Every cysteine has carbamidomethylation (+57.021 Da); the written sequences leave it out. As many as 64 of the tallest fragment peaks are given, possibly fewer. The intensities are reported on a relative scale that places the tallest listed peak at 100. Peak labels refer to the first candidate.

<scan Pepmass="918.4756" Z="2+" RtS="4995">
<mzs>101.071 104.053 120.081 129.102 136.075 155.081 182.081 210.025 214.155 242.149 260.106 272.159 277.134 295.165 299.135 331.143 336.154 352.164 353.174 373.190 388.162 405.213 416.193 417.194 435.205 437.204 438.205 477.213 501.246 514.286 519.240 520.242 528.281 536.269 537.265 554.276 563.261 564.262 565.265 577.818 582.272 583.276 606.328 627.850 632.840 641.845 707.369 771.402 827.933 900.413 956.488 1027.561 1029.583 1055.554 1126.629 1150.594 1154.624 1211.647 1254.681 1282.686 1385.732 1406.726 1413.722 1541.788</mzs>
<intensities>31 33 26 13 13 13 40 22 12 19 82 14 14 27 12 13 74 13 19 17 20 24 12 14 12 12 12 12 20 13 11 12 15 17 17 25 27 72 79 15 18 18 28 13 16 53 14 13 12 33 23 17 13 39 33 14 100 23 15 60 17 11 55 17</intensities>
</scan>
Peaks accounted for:
182.081: y1+
295.165: y2+
1150.594: y10+
1406.726: y12+
272.159: b3+
956.488: b9+
1055.554: b10+
528.281: b10++
1154.624: b11+
577.818: b11++
1211.647: b12+
606.328: b12++
1282.686: b13+
641.845: b13++
1413.722: b14+
707.369: b14++
1541.788: b15+
771.402: b15++
827.933: b16++
405.213: y3-H2O+
632.840: b13-H2O++
1027.561: a10+
1126.629: a11+
1254.681: a13+
1385.732: a14+
260.106: int GAM
331.143: int AMQ
373.190: int MQL
388.162: int GAMQ
101.071: imm. Q
104.053: imm. M
136.075: imm. Y
Putative peptide: TGISAQQNRVVGAMQLY (prob. 98%)
Mods: none; Chemical formula: C78H130N24O25S; Mass error: +0.4 ppm; Matched intensity: 56%; Protein: Clathrin heavy chain 1 (CLTC, Q00610); Taxon: Homo sapiens; Measured neutral mass: 1834.937 Da; Stretches of unproven order: T1-I3, S4-A5, N8-R9

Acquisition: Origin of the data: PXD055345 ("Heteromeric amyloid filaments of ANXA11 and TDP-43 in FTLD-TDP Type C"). The biological source of the sample is Homo sapiens. Experimental condition: material: prefrontal cortex, sarkosyl-insoluble filament extract; clinical group: FTLD-TDP type C; extract: sarkosyl-insoluble, chymotrypsin digest; fraction: 1. Enzymatic digestion was performed using chymotrypsin. These are HCD spectra acquired on Q Exactive Plus.